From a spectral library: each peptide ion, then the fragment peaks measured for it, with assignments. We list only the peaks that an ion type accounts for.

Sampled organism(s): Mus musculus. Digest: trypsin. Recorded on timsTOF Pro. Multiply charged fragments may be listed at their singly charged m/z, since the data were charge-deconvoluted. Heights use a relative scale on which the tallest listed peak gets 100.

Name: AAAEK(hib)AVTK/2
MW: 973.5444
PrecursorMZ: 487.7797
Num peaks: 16
214.118 2 b3
248.160 7 y2
416.741 16 y7++
417.242 18 y7++ isotope
418.266 12 y4
557.297 6 b5
614.377 3 y5-H2O
628.336 7 b6
632.394 34 y5
727.401 6 b7
743.431 3 y6-H2O
761.440 42 y6
814.460 4 y7-H2O
828.449 3 b8
832.478 100 y7
903.517 30 y8
Posterior probability: 0.90

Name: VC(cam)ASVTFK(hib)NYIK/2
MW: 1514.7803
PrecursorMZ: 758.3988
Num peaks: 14
331.139 4 b3
400.167 8 b4-H2O
537.305 3 y4
708.868 6 y11++
749.394 5 parent-H2O++
749.884 7 parent-NH3++
751.427 4 y5
898.500 7 y6
999.552 29 y7
1075.518 4 b9-H2O
1098.616 7 y8
1185.649 8 y9
1256.686 8 y10
1515.791 100 parent
Posterior probability: 0.85